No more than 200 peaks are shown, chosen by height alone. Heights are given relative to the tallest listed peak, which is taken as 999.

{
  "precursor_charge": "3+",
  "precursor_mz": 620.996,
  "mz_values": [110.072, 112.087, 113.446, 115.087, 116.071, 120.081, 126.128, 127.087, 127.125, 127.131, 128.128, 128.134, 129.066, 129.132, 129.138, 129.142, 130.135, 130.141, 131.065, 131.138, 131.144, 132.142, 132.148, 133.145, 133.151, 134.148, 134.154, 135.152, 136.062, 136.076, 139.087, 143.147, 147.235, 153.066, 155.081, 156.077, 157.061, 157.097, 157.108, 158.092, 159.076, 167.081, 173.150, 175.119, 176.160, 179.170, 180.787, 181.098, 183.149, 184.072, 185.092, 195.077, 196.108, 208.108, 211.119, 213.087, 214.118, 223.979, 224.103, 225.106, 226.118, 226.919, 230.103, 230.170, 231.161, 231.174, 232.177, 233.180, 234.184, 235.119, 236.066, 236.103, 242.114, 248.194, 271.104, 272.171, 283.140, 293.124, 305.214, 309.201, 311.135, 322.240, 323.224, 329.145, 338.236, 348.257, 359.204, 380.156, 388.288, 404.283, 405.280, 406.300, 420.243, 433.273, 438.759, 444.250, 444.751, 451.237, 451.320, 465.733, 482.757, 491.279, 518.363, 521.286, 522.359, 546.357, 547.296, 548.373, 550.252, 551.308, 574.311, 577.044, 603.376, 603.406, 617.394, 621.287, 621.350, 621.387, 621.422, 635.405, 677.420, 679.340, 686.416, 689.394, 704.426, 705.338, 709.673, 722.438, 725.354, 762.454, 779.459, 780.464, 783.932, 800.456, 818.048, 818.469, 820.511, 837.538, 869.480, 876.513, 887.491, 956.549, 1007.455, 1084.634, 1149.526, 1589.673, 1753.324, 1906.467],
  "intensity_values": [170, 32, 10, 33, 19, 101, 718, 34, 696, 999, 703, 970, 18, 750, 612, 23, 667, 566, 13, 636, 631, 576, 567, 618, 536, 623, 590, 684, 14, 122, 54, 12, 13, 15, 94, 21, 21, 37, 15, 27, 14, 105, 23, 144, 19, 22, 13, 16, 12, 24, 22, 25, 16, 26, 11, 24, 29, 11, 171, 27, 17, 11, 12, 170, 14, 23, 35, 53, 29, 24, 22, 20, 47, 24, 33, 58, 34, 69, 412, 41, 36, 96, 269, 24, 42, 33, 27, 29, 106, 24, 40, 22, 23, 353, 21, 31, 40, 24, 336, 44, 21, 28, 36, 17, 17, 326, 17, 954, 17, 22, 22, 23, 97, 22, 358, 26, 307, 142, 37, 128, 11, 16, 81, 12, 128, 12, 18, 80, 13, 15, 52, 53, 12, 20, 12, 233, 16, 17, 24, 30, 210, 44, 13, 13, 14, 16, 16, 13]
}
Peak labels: 127.13 reporter ion, 128.13 reporter ion, 548.37 y2+, 129.13 reporter ion, 126.13 reporter ion, 128.13 reporter ion, 127.13 reporter ion, 135.15 reporter ion, 130.14 reporter ion, 131.14 reporter ion, 131.14 reporter ion, 134.15 reporter ion, 133.15 reporter ion, 129.14 reporter ion, 134.15 reporter ion, 132.14 reporter ion, 132.15 reporter ion, 130.14 reporter ion, 133.15 reporter ion, 305.21 intact tag, 617.39 b3+, 433.27 b1+, 451.32 y1+, 546.36 b2+, 818.47 b5+, 887.49 b6-H3PO4+, 224.10 int(PGS-H2O), 635.41 y3+, 704.43 b4+, 167.08 int(SP-H2O), 155.08 int(PG), 686.42 b4-H2O+, 722.44 y4+, 779.46 y5+, 242.11 int(PGS), 309.20 y3-H2O++, 405.28 a1+, 157.10 int(SP-CO), 518.36 a2+, 127.09 int(PG-CO), 876.51 y6+, 225.11 int(PGS-H2O) 13C, 329.15 int(PGSS), 129.14 reporter ion, 185.09 int(SP), 438.76 y6++, 800.46 b5-H2O+, 159.08 int(AS)
Ranked matches:
1. (tmtpro)-QIASNS(ph)PGSSPK(tmtpro) | 0.99
Mods: a TMTpro tag on the N-terminus, phosphorylation on S6 and a TMTpro tag on K12 | Share of listed intensity explained: 81% | Backbone bonds with an ion: 11 of 11 | Species: Homo sapiens | Observed mass: 1859.966 Da | Order taken from the database: none

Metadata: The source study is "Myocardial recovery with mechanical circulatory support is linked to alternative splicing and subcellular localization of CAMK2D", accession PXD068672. In terms of species, the sample is from Homo sapiens. Experimental condition: material: left ventricular myocardium. The peptides come from proteins digested with trypsin. Mass spectrometer: Q Exactive HF-X. The software merged each recognised isotope cluster into one peak at charge 1.